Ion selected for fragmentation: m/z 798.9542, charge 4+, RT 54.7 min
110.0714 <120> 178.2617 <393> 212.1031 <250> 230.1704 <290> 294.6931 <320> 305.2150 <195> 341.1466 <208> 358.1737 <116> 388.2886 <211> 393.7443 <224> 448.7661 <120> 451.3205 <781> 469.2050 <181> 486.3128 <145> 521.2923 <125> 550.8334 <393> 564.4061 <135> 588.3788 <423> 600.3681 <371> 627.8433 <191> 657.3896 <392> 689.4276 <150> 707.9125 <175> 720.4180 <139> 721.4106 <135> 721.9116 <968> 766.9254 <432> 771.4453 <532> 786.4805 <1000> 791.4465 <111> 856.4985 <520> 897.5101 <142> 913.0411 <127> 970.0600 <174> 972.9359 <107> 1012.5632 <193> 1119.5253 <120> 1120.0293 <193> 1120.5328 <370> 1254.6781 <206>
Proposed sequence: [+304.2071]-K[+304.2071]AYEVNEVGILNPNEQPTHK[+304.2071] - high, 99%
Modifications: a TMTpro tag on the N-terminus, a TMTpro tag on K1 and a TMTpro tag on K20
Theoretical neutral mass: 3191.7760 Da
Error: +3.6 ppm
Backbone bonds with an ion: 13 of 19
Protein: Translation factor Guf1, mitochondrial (Guf1, Q8C3X4)
Organism: Mus musculus
Fragment assignments:
110.0714 <120> [H immonium] 178.2617 <393> [n/a] 212.1031 <250> [internal-NP] 230.1704 <290> [n/a] 294.6931 <320> [y2²⁺] 305.2150 <195> [whole tag] 341.1466 <208> [internal-PNE] 358.1737 <116> [n/a] 388.2886 <211> [n/a] 393.7443 <224> [y4²⁺] 448.7661 <120> [y5-H2O²⁺] 451.3205 <781> [y1] 469.2050 <181> [internal-PNEQ] 486.3128 <145> [b3²⁺] 521.2923 <125> [n/a] 550.8334 <393> [b4²⁺] 564.4061 <135> [n/a] 588.3788 <423> [y2] 600.3681 <371> [b5²⁺] 627.8433 <191> [y8²⁺] 657.3896 <392> [b6²⁺] 689.4276 <150> [y3] 707.9125 <175> [n/a] 720.4180 <139> [n/a] 721.4106 <135> [n/a] 721.9116 <968> [b7²⁺] 766.9254 <432> [n/a] 771.4453 <532> [b8²⁺] 786.4805 <1000> [y4] 791.4465 <111> [b9-NH3²⁺] 856.4985 <520> [b10²⁺] 897.5101 <142> [y5-NH3] 913.0411 <127> [b11²⁺] 970.0600 <174> [b12²⁺] 972.9359 <107> [n/a] 1012.5632 <193> [n/a] 1119.5253 <120> [n/a] 1120.0293 <193> [n/a] 1120.5328 <370> [n/a] 1254.6781 <206> [y8]

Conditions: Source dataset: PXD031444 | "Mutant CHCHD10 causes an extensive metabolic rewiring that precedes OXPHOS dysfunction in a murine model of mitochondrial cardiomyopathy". Sample origin: Mus musculus. Conditions of this sample: material: heart. Digestion of the proteins employed trypsin. Instrument: Orbitrap Fusion Lumos; fragmentation: HCD.